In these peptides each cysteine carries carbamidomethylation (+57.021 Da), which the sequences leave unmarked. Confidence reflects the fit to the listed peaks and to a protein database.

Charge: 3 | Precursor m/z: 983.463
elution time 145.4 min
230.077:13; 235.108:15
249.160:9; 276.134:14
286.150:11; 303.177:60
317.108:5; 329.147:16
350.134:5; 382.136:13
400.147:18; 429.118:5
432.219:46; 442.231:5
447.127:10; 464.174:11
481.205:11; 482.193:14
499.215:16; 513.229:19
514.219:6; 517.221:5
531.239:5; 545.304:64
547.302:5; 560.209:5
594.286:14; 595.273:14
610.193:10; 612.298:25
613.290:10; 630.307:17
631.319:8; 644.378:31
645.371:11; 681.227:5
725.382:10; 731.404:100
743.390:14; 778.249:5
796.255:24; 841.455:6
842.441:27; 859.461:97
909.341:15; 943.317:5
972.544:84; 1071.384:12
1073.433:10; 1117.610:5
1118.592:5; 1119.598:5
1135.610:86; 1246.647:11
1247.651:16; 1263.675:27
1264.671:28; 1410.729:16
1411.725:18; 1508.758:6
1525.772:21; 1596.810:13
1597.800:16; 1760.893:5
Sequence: VNDSTIIGCGGDYADFQYLQSVIEQR
Probability correct: 0.99
Formula: C127H194N34O45S | Theoretical neutral mass: 2947.3658 Da | Matched intensity: 77% | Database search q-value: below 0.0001 | Species: Mytilus edulis | Observed mass: 2947.367 Da | Order taken from the database: V1-D3, S4-T5, G8-Y13, Q25-R26
Ions assigned:
230.077,ND internal
235.108,YA internal
276.134,FQ internal
286.150,y2-NH3
303.177,y2
317.108,NDS internal
329.147,b3
350.134,DYA internal
432.219,y3
499.215,b5-H2O
517.221,b5
545.304,y4
612.298,b6-H2O
613.290,b6-NH3
630.307,b6
644.378,y5
725.382,b7-H2O
731.404,y6
743.390,b7
841.455,y7-H2O
842.441,y7-NH3
859.461,y7
972.544,y8
1117.610,y9-H2O
1118.592,y9-NH3
1119.598,y9-NH3+i
1135.610,y9
1246.647,y10-NH3
1247.651,y10-NH3+i
1263.675,y10
1264.671,y10+i
1410.729,y11
1411.725,y11+i
1508.758,y12-NH3
1525.772,y12
1596.810,y13

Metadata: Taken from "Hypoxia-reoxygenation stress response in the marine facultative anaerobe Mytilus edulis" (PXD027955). The biological material was derived from Mytilus edulis. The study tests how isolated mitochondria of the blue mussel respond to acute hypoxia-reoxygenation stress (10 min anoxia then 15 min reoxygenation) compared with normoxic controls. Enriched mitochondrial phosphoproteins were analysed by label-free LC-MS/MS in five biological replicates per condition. Experimental condition: material: digestive gland mitochondria; extract: phosphoprotein enrichment; treatment: normoxic control. The protease used was trypsin. The spectra were recorded on Q Exactive.